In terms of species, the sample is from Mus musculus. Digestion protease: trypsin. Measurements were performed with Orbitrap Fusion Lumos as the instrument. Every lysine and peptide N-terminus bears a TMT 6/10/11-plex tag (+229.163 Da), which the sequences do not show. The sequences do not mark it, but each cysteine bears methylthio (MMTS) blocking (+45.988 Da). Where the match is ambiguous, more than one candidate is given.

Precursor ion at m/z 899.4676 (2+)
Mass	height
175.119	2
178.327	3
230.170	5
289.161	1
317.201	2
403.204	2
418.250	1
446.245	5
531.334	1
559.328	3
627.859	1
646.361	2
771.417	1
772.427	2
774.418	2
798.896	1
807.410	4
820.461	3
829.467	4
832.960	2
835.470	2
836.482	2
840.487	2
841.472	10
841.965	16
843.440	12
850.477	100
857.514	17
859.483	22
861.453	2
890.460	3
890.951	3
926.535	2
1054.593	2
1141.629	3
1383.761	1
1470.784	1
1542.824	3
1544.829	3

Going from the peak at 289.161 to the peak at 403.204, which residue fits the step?
Measured gap 114.043 versus residue mass 114.043: a match to asparagine (N).

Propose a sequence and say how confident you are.
SELSQS[Phospho]PKNNR
Reliability: confident
Alternatives: none in contention

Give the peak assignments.
850.477 precursor-H3PO4^2, 857.514 y_5, 843.440 b_6-H3PO4, 230.170 tag ion, 446.245 b_2, 559.328 b_3, 890.460 precursor-H2O^2, 890.951 precursor-NH3^2, 1141.629 y_8-H3PO4, 840.487 y_5-NH3, 317.201 b_1, 646.361 b_4, 403.204 y_3, 1054.593 y_7-H3PO4, 774.418 b_5, 926.535 y_6-H3PO4, 175.119 y_1, 418.250 a_2, 531.334 a_3, 289.161 y_2, 1383.761 y_10-H3PO4, 627.859 y_9-H3PO4^2

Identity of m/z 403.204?
It is y_3 at m/z 403.204: the last 3 residues (NNR), charge 1+.

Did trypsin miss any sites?
1 (after K8).

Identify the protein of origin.
Xin actin-binding repeat-containing protein 2 (Xirp2, Q4U4S6), residues 2879 to 2889.